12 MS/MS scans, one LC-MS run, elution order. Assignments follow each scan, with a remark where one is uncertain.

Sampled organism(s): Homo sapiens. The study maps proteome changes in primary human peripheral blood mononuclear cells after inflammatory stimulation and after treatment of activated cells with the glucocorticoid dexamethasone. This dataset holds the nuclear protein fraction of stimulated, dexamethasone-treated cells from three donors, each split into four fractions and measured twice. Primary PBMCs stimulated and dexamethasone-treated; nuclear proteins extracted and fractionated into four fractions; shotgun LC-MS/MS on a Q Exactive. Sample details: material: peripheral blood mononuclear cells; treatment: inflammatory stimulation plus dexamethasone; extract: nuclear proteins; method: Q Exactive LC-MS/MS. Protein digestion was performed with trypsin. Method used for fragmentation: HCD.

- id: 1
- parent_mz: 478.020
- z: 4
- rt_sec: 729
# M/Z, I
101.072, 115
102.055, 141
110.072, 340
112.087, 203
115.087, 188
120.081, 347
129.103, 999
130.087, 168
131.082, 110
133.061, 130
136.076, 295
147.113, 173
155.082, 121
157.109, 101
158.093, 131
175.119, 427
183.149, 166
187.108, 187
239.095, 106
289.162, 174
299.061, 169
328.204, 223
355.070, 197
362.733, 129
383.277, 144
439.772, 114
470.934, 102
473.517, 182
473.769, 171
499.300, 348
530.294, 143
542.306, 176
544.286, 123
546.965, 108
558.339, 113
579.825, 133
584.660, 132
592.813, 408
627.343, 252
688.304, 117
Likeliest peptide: RLLGQRPGPYDRPIGGR isolated at M+1, 90%
Molecular formula: C83H138N30O22
Intensity explained: 47%
Backbone bonds with an ion: 10 of 16
Order taken from the database: G4-R6, P9-D11, P13-I14
Interpreted peaks: 175.119 [y1], 289.162 [y3], 499.300 [y5], 328.204 [y6^2], 544.286 [y10^2], 592.813 [y11^2], 546.965 [y15^3], 584.660 [y16^3], 383.277 [b3], 362.733 [b6^2], 439.772 [b8^2], 627.343 [b11^2], 157.109 [y1-18], 158.093 [y1-17], 473.517 [prec-17^4], 101.072 [Imm-Q], 112.087 [Imm-R-17], 136.076 [Imm-Y], 473.769 [prec-17^4 iso1]

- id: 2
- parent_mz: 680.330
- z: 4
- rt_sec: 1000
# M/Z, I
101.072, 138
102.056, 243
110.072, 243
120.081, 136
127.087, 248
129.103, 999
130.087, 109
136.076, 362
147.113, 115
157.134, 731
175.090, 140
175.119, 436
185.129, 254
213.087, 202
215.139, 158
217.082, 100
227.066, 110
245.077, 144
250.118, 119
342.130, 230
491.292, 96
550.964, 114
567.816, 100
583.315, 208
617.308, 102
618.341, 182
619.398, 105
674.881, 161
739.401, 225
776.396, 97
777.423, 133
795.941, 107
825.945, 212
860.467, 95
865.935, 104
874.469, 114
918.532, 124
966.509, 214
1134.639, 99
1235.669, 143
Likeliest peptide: AIEDEGGN(deam)PDEIEITSEGNKKTSKR, 90%; else AIEDEGGNPDEIEITSEGNKKTSKR isolated at M+1, 5%
Molecular formula: C111H184N32O47
Intensity explained: 43%
Backbone bonds with an ion: 11 of 24
Order taken from the database: A1-I2, E3-N8, P9-D10, S16-K20, T22-K24
Interpreted peaks, taking the likeliest candidate: 175.119 [y1], 491.292 [y4], 619.398 [y5], 1134.639 [y10], 567.816 [y10^2], 1235.669 [y11], 618.341 [y11^2], 674.881 [y12^2], 739.401 [y13^2], 795.941 [y14^2], 860.467 [y15^2], 966.509 [y17^2], 185.129 [b2], 157.134 [a2], 342.130 [internal-PDE], 102.056 [Imm-E]

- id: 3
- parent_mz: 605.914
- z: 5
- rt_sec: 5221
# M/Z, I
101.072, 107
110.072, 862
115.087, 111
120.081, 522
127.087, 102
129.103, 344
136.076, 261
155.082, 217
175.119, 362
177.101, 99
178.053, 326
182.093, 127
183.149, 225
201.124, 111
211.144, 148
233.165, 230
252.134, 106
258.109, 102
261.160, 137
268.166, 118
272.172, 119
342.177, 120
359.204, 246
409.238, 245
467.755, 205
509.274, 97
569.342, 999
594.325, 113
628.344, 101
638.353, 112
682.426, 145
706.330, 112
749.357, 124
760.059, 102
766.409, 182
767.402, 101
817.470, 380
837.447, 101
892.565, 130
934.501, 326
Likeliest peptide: QAILGEHPSSFRHDGYGSHGPLLPLPSR, 60%; else none of these, 40%
Interpreted peaks: 175.119 [y1], 359.204 [y3], 569.342 [y5], 682.426 [y6], 892.565 [y8], 342.177 [y3-17], 182.093 [b2-18], 594.325 [b6-18], 101.072 [a1], 127.087 [internal-GP-28], 155.082 [internal-GP], 183.149 [internal-PL-28], 211.144 [internal-PL], 268.166 [internal-GPL], 110.072 [Imm-H], 120.081 [Imm-F], 136.076 [Imm-Y]

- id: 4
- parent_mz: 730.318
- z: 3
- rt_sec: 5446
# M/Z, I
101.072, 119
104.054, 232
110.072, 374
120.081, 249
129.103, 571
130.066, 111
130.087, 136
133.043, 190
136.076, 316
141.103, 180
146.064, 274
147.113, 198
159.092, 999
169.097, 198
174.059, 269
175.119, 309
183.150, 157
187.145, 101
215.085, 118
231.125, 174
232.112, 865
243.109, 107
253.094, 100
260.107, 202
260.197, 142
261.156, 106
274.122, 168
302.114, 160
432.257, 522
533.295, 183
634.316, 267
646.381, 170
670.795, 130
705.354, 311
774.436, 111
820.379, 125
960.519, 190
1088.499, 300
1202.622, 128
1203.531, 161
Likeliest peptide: (carb)-MDWVM(ox)KHNGPNDASDGTVR, 70%; else (carb)-M(ox)DWVMKHNGPNDASDGTVR, 20%
Interpreted peaks, taking the likeliest candidate: 175.119 [y1], 432.257 [y4], 634.316 [y6], 705.354 [y7], 820.379 [y8], 1088.499 [y11], 104.054 [Imm-M], 110.072 [Imm-H], 159.092 [Imm-W]

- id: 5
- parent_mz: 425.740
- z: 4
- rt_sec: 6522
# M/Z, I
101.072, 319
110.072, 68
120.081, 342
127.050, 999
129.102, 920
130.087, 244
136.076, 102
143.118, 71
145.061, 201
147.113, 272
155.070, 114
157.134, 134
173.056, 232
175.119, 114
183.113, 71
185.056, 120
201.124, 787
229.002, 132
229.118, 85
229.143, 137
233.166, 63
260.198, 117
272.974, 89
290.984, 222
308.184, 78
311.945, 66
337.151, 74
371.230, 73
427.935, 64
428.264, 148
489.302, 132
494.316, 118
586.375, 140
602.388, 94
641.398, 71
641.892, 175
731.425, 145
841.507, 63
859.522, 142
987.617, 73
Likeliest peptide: GDDLQAIKQELTQIK, 90%
Molecular formula: C73H126N20O26
Intensity explained: 36%
Backbone bonds with an ion: 6 of 14
Order taken from the database: G1-D2, D3-Q9, T12-Q13
Interpreted peaks: 147.113 [y1], 260.198 [y2], 489.302 [y4], 602.388 [y5], 731.425 [y6], 173.056 [b2], 129.102 [y1-18], 130.087 [y1-17], 371.230 [y3-17], 145.061 [a2], 101.072 [Imm-Q]

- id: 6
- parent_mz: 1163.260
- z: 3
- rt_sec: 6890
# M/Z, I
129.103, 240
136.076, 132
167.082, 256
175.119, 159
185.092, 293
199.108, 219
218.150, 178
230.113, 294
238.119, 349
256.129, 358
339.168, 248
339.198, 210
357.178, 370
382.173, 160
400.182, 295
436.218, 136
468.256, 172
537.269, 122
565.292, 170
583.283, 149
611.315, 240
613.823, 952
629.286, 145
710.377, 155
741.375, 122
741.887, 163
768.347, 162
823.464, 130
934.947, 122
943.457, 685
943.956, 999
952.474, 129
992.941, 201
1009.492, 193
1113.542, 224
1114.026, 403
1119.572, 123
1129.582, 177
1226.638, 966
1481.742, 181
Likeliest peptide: TQPSSQPLQSGQVLPSATPTPSAPPTSQQELQAK isolated at M+1, 40%; else TQPSSQPLQSGQ(deam)VLPSATPTPSAPPTSQQELQAK, 10%; else TQPSSQPLQ(deam)SGQVLPSATPTPSAPPTSQQELQAK, 10%; else none of these, 40%
Interpreted peaks, taking the likeliest candidate: 218.150 [y2], 1129.582 [y10], 565.292 [y10^2], 1226.638 [y11], 613.823 [y11^2], 1481.742 [y14], 741.375 [y14^2], 230.113 [b2], 629.286 [b6], 129.103 [y1-18], 238.119 [internal-PSA-18], 256.129 [internal-PSA], 357.178 [internal-PSAT], 400.182 [internal-QPSS], 611.315 [internal-PLQSGQ]

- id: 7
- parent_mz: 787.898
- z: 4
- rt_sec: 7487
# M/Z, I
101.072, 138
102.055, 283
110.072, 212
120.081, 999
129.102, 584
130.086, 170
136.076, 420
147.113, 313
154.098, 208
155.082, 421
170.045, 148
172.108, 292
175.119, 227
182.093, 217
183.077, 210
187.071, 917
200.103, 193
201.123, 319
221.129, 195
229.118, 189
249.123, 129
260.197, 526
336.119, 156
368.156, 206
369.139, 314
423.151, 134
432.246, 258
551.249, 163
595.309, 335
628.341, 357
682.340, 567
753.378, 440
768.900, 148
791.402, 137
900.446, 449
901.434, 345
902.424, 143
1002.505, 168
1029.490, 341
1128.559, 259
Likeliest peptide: QAGEVTFADAHRPKLNEGVVEFASYGDLK, 90%
Molecular formula: C140H214N38O45
Intensity explained: 81%
Backbone bonds with an ion: 10 of 28
Order taken from the database: Q1-A2, G3-V19, G26-D27
Interpreted peaks: 147.113 [y1], 260.197 [y2], 432.246 [y4], 595.309 [y5], 682.340 [y6], 753.378 [y7], 900.446 [y8], 1029.490 [y9], 1128.559 [y10], 200.103 [b2], 129.102 [y1-18], 130.086 [y1-17], 182.093 [b2-18], 183.077 [b2-17], 368.156 [b4-18], 369.139 [b4-17], 1002.505 [b19-17^2], 101.072 [a1], 172.108 [a2], 187.071 [internal-GE], 201.123 [internal-VT], 221.129 [internal-TF-28], 229.118 [internal-EV], 249.123 [internal-TF], 336.119 [internal-YGD], 423.151 [internal-SYGD], 102.055 [Imm-E], 110.072 [Imm-H], 120.081 [Imm-F], 136.076 [Imm-Y]

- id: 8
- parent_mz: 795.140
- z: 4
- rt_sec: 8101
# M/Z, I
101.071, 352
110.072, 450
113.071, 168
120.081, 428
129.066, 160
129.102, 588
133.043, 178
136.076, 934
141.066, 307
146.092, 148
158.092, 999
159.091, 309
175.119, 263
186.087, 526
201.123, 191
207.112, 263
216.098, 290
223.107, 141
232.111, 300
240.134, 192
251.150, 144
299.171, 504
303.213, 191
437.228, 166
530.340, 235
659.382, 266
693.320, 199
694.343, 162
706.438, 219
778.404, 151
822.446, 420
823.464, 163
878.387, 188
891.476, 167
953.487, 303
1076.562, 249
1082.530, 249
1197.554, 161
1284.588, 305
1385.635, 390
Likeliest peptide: NALWLHVNQLSQQC(cam)VTSDEMYEQVRK isolated at M+1, 90%
Molecular formula: C136H214N40O44S2
Intensity explained: 73%
Backbone bonds with an ion: 12 of 25
Order taken from the database: N1-A2, W4-Q9, L10-V15, Q23-V24, R25-K26
Interpreted peaks: 303.213 [y2], 530.340 [y4], 659.382 [y5], 822.446 [y6], 953.487 [y7], 1082.530 [y8], 1197.554 [y9], 1284.588 [y10], 1385.635 [y11], 693.320 [y11^2], 186.087 [b2], 299.171 [b3], 1076.562 [b9], 129.102 [y1-18], 878.387 [y14-17^2], 158.092 [a2], 201.123 [internal-LS], 216.098 [internal-SQ], 251.150 [internal-LH], 437.228 [internal-WLH], 101.071 [Imm-Q], 110.072 [Imm-H], 133.043 [Imm-C(cam)], 136.076 [Imm-Y], 159.091 [Imm-W]

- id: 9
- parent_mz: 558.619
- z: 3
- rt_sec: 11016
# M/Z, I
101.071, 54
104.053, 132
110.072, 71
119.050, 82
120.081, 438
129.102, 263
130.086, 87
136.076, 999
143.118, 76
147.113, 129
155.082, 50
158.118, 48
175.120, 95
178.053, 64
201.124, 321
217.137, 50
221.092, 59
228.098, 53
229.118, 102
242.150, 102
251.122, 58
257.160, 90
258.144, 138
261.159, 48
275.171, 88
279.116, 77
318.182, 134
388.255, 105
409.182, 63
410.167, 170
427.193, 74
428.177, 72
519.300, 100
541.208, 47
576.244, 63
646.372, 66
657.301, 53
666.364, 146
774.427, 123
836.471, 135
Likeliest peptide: QASGTMVYGLFMLQK, 99%
Molecular formula: C75H120N18O21S2
Intensity explained: 71%
Backbone bonds with an ion: 7 of 14
Order taken from the database: Q1-M6, V7-Y8, G9-L10
Interpreted peaks: 147.113 [y1], 275.171 [y2], 388.255 [y3], 519.300 [y4], 666.364 [y5], 836.471 [y7], 576.244 [b6], 129.102 [y1-18], 130.086 [y1-17], 257.160 [y2-18], 258.144 [y2-17], 427.193 [b5-18], 428.177 [b5-17], 657.301 [b7-18], 101.071 [a1], 221.092 [internal-YG], 242.150 [internal-LQ], 251.122 [internal-FM-28], 261.159 [internal-LF], 279.116 [internal-FM], 318.182 [internal-GLF], 104.053 [Imm-M], 120.081 [Imm-F], 136.076 [Imm-Y]

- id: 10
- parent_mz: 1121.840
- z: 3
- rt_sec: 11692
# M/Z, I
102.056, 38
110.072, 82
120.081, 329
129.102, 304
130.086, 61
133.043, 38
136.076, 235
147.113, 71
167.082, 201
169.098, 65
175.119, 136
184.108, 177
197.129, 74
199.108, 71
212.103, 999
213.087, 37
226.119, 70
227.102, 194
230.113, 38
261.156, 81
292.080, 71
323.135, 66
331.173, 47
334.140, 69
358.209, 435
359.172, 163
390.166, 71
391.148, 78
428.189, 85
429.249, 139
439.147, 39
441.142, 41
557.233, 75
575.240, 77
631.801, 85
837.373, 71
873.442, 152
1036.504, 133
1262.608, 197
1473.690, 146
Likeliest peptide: IGEFC(cam)MVYSEVPNFSEPNPEYSTQQAPNK isolated at M+1, 90%
Molecular formula: C148H216N36O50S2
Intensity explained: 53%
Backbone bonds with an ion: 9 of 28
Order taken from the database: I1-V7, Y8-E16, P17-N18, P19-E20, S22-Q25
Interpreted peaks: 147.113 [y1], 261.156 [y2], 358.209 [y3], 429.249 [y4], 873.442 [y8], 1036.504 [y9], 1262.608 [y11], 631.801 [y11^2], 1473.690 [y13], 837.373 [b7], 129.102 [y1-18], 130.086 [y1-17], 334.140 [internal-GEF], 359.172 [internal-PNF], 390.166 [internal-PEY], 391.148 [internal-C(cam)MV], 439.147 [internal-FC(cam)M], 102.056 [Imm-E], 120.081 [Imm-F], 133.043 [Imm-C(cam)], 136.076 [Imm-Y]

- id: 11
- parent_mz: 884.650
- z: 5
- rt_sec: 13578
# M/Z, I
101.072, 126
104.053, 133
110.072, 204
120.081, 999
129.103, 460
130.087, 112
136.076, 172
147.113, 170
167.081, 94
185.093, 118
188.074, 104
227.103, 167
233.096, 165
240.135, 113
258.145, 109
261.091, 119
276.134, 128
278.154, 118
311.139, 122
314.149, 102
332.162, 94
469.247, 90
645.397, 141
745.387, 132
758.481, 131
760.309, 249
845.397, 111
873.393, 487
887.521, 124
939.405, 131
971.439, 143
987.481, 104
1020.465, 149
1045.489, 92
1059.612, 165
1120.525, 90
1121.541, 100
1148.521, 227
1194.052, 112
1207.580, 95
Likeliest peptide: MEPENKYLPELMAEKDSLDPSFTHAMQLLTAEIEKIQK isolated at M+1, 60%; else none of these, 40%
Interpreted peaks: 147.113 [y1], 645.397 [y5], 758.481 [y6], 887.521 [y7], 1059.612 [y9], 261.091 [b2], 129.103 [y1-18], 130.087 [y1-17], 258.145 [y2-17], 233.096 [a2], 167.081 [internal-PS-18], 185.093 [internal-PS], 227.103 [internal-EP], 314.149 [internal-PSF-18], 332.162 [internal-PSF], 745.387 [internal-PENKYL], 101.072 [Imm-Q], 104.053 [Imm-M], 110.072 [Imm-H], 120.081 [Imm-F], 136.076 [Imm-Y]

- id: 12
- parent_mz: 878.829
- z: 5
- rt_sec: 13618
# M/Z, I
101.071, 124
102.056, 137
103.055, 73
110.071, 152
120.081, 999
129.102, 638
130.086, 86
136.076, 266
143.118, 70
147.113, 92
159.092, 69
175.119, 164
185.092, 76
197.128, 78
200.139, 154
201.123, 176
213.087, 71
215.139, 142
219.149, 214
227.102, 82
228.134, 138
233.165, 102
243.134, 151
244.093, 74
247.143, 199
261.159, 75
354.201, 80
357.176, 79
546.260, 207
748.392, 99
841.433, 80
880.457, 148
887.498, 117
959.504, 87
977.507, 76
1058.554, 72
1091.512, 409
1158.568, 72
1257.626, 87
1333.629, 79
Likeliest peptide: VFVGGLSPDTSEEQIKEYFGAFGEIENIELPMDTKTNER, 60%; else none of these, 40%
Interpreted peaks: 175.119 [y1], 748.392 [y6], 1091.512 [y9], 546.260 [y9^2], 1333.629 [y11], 247.143 [b2], 219.149 [a2], 185.092 [internal-SP], 200.139 [internal-NI-28], 201.123 [internal-LS], 213.087 [internal-PD], 215.139 [internal-EI-28], 228.134 [internal-NI], 243.134 [internal-EI], 244.093 [internal-EN], 357.176 [internal-IEN], 101.071 [Imm-Q], 102.056 [Imm-E], 120.081 [Imm-F], 136.076 [Imm-Y]